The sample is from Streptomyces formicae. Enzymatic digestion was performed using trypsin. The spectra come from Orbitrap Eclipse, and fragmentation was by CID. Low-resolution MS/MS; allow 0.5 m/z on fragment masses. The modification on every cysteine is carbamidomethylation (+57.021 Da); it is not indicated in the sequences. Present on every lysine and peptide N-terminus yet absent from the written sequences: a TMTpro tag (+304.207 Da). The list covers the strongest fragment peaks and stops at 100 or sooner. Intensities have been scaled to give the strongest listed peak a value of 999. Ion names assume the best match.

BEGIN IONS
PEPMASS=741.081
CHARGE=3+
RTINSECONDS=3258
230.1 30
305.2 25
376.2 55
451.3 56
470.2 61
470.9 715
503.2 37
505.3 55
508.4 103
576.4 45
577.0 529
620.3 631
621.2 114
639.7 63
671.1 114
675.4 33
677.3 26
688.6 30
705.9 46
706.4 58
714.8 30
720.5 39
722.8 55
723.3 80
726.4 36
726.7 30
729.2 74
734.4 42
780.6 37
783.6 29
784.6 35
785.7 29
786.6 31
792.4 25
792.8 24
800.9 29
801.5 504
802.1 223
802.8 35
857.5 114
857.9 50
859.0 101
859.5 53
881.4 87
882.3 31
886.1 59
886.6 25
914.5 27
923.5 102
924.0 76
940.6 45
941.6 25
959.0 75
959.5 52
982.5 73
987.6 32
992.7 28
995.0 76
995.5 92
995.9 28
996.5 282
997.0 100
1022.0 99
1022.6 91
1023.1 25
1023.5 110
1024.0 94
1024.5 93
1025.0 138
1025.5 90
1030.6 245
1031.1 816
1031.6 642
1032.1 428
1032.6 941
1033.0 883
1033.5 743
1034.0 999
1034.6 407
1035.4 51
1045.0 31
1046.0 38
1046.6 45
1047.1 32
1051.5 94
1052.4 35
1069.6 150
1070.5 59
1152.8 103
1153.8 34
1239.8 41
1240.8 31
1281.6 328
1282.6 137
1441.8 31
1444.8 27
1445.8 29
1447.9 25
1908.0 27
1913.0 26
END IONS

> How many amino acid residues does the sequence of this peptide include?
The peptide is 13 residues long.

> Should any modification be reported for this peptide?
The answer is no.

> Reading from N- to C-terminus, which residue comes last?
Lysine, symbol K.

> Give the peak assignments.
y1+ at 451.3 | y2+ at 508.4 | y3+ at 940.6 | y3++ at 470.9 | y5+ at 1152.8 | y5++ at 577.0 | y6+ at 1239.8 | y7++ at 671.1 | y10++ at 801.5 | y11++ at 859.0 | y12++ at 923.5 | b1+ at 376.2 | b2+ at 505.3 | b3+ at 620.3 | b4+ at 677.3 | b5+ at 734.4 | b6+ at 881.4 | b7+ at 982.5 | b8+ at 1069.6 | b10+ at 1281.6 | b11++ at 857.5 | b12++ at 886.1 | b8-H2O+ at 1051.5 | a5+ at 706.4 | b3+ 13C at 621.2 | b6+ 13C at 882.3 | y3+ 13C at 941.6 | b8-H2O+ 13C at 1052.4 | b8+ 13C at 1070.5 | y5+ 13C at 1153.8 | y6+ 13C at 1240.8 | b10+ 13C at 1282.6

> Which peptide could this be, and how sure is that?
AEDGGFTSPDKGK, probability 0.99

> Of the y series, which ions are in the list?
y1, y2, y3, y5, y6, y7, y10, y11 and y12.